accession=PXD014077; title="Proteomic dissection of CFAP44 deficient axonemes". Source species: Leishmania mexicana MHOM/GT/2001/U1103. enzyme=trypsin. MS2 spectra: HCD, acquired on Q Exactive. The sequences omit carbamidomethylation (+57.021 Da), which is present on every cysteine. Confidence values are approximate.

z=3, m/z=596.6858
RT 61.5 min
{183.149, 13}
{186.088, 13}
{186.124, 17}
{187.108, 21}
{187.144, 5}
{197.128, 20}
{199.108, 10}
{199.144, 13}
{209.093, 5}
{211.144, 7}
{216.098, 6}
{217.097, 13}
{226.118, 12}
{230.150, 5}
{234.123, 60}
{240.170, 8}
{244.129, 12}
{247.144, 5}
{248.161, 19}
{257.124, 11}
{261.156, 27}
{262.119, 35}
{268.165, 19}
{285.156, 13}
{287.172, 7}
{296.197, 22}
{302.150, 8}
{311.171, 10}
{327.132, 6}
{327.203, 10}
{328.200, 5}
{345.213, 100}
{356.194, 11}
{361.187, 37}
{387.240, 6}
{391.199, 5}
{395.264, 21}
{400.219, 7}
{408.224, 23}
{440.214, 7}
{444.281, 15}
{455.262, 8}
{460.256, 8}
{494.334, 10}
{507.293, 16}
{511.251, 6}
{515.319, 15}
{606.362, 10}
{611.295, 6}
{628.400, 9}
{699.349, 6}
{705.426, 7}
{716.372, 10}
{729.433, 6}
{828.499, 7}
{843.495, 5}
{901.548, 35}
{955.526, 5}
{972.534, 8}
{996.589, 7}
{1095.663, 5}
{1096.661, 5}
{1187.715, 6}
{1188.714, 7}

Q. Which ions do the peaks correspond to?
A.
* 261.156 = y2 +NK
* 408.224 = y3 +F
* 507.293 = y4 +V
* 606.362 = y5 +V
* 705.426 = y6 +V
* 901.548 = y8 +PV
* 1187.715 = y11 +TGK
* 187.108 = b2 +SV
* 244.129 = b3 +G
* 391.199 = y3-17
* 226.118 = b3-18
* 268.165 = int GPL
* 287.172 = int TGK
* 296.197 = int PVV
* 395.264 = int PVVV
* 494.334 = int PVVVV
* 1188.714 = y11 13C

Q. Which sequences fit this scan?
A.
#1 SVGPLFTGKPVVVVFNK: 99%
Probable second peptide in the scan: NFVVANAVENTLAVPTK/3 at m/z 596.33, with y2 248.161, b2 262.119, y3 345.213, b3 361.187, y4 444.281, b4 460.256, y5 515.319, y6 628.400, b7 716.372, y8 843.495, y9 972.534